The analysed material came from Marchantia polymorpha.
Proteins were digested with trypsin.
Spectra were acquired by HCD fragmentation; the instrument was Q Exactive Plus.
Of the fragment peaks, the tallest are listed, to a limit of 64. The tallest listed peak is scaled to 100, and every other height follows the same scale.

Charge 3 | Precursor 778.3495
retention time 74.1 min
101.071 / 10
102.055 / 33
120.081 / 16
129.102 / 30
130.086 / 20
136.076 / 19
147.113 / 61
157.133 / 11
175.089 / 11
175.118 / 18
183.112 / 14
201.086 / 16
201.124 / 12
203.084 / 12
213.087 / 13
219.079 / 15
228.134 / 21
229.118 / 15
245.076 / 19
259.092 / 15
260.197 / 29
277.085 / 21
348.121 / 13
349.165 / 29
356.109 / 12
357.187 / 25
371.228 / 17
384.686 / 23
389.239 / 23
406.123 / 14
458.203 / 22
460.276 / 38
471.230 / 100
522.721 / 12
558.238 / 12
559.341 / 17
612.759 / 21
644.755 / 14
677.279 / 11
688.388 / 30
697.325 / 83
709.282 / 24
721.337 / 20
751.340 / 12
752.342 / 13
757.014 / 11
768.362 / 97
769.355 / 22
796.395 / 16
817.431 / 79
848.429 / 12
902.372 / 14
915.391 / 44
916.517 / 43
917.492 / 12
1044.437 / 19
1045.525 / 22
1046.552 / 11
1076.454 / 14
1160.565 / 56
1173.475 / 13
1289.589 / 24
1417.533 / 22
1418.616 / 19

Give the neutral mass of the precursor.
Using (m/z − 1.00728) × 3, the mass is 2332.027 Da.

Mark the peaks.
imm E (102.055); y1-H2O (129.102); y1-NH3 (130.086); y1 (147.113); int(AE) (201.086); int(EV-CO) (201.124); int(AM[Oxidation]) (219.079); int(EV) (229.118); int(ED) (245.076); int(EE) (259.092); y2 (260.197); int(M[Oxidation]E) (277.085); int(EAM[Oxidation]) (348.121); b6++ (349.165); b3 (357.187); y3-H2O (371.228); b7++ (384.686); y3 (389.239); b8++ (458.203); y4 (460.276); b4 (471.230); b9++ (522.721); y5 (559.341); b11++ (644.755); y6 (688.388); b6 (697.325); b12++ (709.282); b7-NH3 (751.340); prec-CH4SO+++ (757.014); b7 (768.362); y7 (817.431); b8 (915.391); b9 (1044.437); y9 (1045.525); y10 (1160.565); b10 (1173.475); y11 (1289.589); b12 (1417.533)

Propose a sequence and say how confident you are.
{"RAENPEAM[Oxidation]EEDEVEEVAEIK": "90%"}

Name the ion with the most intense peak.
m/z 471.230 is identified as b4, representing the first 4 residues (RAEN), charge 1+.

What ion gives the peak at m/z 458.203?
m/z 458.203 is labelled b8++, which refers to the first 8 residues (RAENPEAM), charge 2+.